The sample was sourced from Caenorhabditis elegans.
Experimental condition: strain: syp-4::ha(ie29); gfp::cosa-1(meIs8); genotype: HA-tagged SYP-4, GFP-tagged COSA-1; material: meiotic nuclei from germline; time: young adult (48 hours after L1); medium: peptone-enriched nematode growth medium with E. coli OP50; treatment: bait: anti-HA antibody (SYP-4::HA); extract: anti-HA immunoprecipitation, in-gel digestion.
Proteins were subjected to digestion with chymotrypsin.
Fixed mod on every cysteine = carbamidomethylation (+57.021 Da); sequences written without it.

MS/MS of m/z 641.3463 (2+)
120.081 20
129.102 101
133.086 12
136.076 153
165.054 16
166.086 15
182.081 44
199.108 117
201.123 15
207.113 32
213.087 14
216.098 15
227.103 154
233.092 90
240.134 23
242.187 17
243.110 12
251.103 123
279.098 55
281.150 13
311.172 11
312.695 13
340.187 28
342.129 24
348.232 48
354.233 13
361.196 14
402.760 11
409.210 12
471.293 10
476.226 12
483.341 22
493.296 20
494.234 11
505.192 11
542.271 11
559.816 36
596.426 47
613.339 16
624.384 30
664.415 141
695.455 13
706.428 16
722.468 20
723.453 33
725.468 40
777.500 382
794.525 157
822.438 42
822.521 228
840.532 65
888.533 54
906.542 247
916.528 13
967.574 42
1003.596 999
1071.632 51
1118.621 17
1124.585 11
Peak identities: y1 (182.081) | y2 (281.150) | y5 (664.415) | y6 (777.500) | y7 (906.542) | y8 (1003.596) | y9 (1118.621) | y9++ (559.816) | b2 (279.098) | b4 (505.192) | y7-H2O (888.533) | y8-H2O++ (493.296) | a2 (251.103) | int. PE-CO (199.108) | int. DP (213.087) | int. PE (227.103) | int. LK (242.187) | int. PEL (340.187) | int. DPE (342.129) | int. KRVV (483.341) | int. PELKR (624.384) | int. PELKRV (723.453) | Y immonium (136.076)
Best hit: YDPELKRVVY
Probability: 99%
PTMs: none
Backbone bonds with an ion: 7 of 9
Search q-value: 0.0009
Protein: NADH dehydrogenase [ubiquinone] iron-sulfur protein 3, mitochondrial (nuo-2, Q86NC2)
Protein's organism: Caenorhabditis elegans
Measured neutral mass: 1280.678 Da
Termini: one end was not made by the enzyme
Residues whose order the peaks leave open: K6-V8